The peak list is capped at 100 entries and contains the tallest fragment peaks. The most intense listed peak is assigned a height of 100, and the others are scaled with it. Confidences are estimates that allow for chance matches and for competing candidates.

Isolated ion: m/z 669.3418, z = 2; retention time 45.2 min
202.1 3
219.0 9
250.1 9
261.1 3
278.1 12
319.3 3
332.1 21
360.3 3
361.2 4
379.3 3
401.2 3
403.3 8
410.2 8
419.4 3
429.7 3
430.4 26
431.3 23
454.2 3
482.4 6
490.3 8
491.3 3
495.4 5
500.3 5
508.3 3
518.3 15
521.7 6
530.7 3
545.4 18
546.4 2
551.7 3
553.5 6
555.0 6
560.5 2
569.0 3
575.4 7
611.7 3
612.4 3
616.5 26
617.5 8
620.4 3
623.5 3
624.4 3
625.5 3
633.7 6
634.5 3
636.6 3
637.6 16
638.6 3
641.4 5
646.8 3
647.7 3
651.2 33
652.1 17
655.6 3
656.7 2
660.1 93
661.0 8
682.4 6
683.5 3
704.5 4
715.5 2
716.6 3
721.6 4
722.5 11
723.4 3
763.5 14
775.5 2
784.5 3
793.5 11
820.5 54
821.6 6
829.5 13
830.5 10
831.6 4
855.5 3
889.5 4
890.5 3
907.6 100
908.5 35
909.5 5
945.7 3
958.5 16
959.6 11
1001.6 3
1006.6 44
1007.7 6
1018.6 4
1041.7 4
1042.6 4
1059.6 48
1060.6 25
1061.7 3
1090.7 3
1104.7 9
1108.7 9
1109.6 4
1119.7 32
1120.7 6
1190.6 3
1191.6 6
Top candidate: AM[Oxidation]IVSGFADPVSK
Estimated confidence: 0.99
Other contenders: none
Molecular formula: C59H96N14O19S
Calculated monoisotopic mass: 1336.6697 Da
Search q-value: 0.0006
Species: Butyrivibrio fibrisolvens
Measured neutral mass: 1336.669 Da
Peaks accounted for: y9+ = 907.6; precursor-H2O++ = 660.1; y8+ = 820.5; y10+ = 1006.6; y11+ = 1119.7; y4+ = 430.4; y6+ = 616.5; b4+ = 431.3; b3+ = 332.1; y5+ = 545.4; b5+ = 518.3; y7+ = 763.5; b8+ = 793.5; b7+ = 722.5; b11+ = 1104.7; y6+ 13C = 617.5; a4+ = 403.3; b6+ = 575.4; b12+ = 1191.6; y10+ 13C = 1007.7; y8+ 13C = 821.6; y11+ 13C = 1120.7; b5-H2O+ = 500.3; b7-H2O+ = 704.5; y9-H2O+ = 889.5; b7+ 13C = 723.4; y5+ 13C = 546.4; b8-H2O+ = 775.5

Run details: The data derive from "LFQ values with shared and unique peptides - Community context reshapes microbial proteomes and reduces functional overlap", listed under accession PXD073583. Conditions of this sample: medium: YCFA medium. The sample was digested using trypsin. How were the ions fragmented? By CID. Fragment tolerance: 0.5 m/z.